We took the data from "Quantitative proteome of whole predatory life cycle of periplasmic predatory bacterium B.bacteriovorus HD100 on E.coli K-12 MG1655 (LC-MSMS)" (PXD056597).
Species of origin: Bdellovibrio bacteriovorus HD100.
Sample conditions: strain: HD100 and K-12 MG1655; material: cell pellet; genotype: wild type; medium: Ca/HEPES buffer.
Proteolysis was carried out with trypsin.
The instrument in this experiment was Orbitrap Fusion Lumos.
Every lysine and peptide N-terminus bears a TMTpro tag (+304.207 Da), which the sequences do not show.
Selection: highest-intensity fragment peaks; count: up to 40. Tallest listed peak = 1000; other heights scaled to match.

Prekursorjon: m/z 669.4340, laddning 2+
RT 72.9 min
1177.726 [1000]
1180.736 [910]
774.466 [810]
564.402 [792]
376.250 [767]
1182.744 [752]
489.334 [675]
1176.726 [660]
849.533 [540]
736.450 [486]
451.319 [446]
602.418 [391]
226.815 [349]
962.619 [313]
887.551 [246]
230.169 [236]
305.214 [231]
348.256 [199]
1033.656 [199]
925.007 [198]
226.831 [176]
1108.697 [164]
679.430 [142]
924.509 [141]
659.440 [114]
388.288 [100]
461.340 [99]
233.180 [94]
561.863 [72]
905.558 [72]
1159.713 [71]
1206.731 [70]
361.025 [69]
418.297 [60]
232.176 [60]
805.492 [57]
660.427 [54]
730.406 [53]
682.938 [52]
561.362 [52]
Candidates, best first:
1. AILGDLK [50%]
2. AIIGDIK [50%]
Mass alone cannot separate the I and L versions.
Precursor neutral mass: 1336.853 Da
Fragment annotation for the leading candidate:
ion	m/z
y1	451.319
y2	564.402
y3	679.430
y4	736.450
y5	849.533
y6	962.619
b1	376.250
b2	489.334
b3	602.418
b4	659.440
b5	774.466
b6	887.551
a1	348.256
a2	461.340
precursor-H2O 2+	660.427
whole tag	305.214